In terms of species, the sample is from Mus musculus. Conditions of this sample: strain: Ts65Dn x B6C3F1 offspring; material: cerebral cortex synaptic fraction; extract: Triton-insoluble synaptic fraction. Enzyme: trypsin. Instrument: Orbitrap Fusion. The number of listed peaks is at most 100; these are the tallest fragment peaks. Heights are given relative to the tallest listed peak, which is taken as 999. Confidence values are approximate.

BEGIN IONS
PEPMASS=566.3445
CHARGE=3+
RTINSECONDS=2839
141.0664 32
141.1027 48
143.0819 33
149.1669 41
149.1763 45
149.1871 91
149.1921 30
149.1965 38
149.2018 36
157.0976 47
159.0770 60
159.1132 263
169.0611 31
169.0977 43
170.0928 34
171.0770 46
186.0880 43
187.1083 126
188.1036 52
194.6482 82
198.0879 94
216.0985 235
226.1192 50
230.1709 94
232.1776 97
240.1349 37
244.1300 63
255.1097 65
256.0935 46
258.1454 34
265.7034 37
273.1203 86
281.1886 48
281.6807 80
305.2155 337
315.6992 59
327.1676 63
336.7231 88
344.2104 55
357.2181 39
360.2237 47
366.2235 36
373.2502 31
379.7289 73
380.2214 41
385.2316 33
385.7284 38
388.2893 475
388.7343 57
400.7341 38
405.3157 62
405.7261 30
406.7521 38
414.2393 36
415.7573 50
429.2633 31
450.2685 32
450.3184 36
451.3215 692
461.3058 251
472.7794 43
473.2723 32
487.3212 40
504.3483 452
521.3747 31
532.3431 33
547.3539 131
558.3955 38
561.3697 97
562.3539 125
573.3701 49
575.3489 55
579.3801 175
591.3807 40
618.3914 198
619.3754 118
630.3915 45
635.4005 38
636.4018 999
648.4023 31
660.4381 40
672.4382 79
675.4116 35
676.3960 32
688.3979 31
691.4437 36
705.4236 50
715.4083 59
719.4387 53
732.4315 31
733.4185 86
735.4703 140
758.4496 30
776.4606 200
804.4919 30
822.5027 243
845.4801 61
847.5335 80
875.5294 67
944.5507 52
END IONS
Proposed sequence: AK[TMTpro]NTGVSVGQK[TMTpro]
P(correct): 99%
Chemical formula: C61[13C]14H131N17[15N]4O22
Monoisotopic mass: 1696.0129 Da
Intensity explained: 66%
Protein: Opioid binding protein/cell adhesion molecule-like (Opcml, G5E8G3)
Residues: 229-239
Organism: Mus musculus
Order not shown by the fragments: A1-K2
Fragment annotation: 451.3215 [y1]; 579.3801 [y2]; 636.4018 [y3]; 735.4703 [y4]; 822.5027 [y5]; 504.3483 [b2]; 618.3914 [b3]; 719.4387 [b4]; 360.2237 [b4 2+]; 776.4606 [b5]; 388.7343 [b5 2+]; 875.5294 [b6]; 561.3697 [y2-H2O]; 562.3539 [y2-NH3]; 281.6807 [y2-NH3 2+]; 619.3754 [y3-NH3]; 804.4919 [y5-H2O]; 487.3212 [b2-NH3]; 758.4496 [b5-H2O]; 379.7289 [b5-H2O 2+]; 380.2214 [b5-NH3 2+]; 429.2633 [b6-H2O 2+]; 944.5507 [b7-H2O]; 472.7794 [b7-H2O 2+]; 473.2723 [b7-NH3 2+]; 691.4437 [a4]; 847.5335 [a6]; 141.0664 [int TG-H2O]; 157.0976 [int GV]; 159.0770 [int TG]; 159.1132 [int VS-CO]; 169.0977 [int VS-H2O]; 186.0880 [int GQ]; 187.1083 [int VS]; 188.1036 [int NT-CO]; 198.0879 [int NT-H2O]; 216.0985 [int NT]; 226.1192 [int GVS-H2O]; 240.1349 [int TGV-H2O]; 244.1300 [int GVS]; 255.1097 [int NTG-H2O]; 258.1454 [int TGV]; 273.1203 [int NTG]; 547.3539 [int K[TMTpro]N]; 630.3915 [int K[TMTpro]NT-H2O]; 648.4023 [int K[TMTpro]NT]; 705.4236 [int K[TMTpro]NTG]; 305.2155 [cleaved tag]